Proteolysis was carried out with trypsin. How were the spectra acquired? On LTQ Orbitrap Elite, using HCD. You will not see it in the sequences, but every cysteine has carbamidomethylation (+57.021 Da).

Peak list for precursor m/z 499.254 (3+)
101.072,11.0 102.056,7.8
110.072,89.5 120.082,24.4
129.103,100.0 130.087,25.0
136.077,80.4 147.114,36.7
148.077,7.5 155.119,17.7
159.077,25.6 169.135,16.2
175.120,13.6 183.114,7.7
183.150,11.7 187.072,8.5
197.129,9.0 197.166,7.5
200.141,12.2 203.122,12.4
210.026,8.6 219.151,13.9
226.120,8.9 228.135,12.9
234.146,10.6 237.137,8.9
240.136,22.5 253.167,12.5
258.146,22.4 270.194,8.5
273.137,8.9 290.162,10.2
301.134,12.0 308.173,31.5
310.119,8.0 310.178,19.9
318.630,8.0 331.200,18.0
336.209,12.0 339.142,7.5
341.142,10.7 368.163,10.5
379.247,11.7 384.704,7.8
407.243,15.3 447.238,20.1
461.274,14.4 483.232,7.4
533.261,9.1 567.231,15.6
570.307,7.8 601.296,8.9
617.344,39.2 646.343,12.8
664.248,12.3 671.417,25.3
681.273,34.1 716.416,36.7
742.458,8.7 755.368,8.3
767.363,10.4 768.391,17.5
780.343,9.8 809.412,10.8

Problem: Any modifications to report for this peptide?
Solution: The answer is no.

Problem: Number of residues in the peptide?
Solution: The peptide is 13 residues long.

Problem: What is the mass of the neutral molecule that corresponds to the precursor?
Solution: Multiplying (m/z − 1.00728) by 3 gives a neutral mass of 1494.740 Da.

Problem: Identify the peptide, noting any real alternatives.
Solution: NSHNNNVVGLHYK
Reliability: 0.99

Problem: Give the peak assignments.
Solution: 110.07 (immonium H); 129.10 (y_1-H2O); 130.09 (y_1-NH3); 136.08 (immonium Y); 147.11 (y_1); 308.17 (internal GLH); 310.18 (y_2); 339.14 (b_3); 341.14 (b_6++); 407.24 (internal VGLH); 447.24 (y_3); 567.23 (b_5); 617.34 (y_5); 664.25 (b_6-NH3); 681.27 (b_6); 716.42 (y_6); 780.34 (b_7)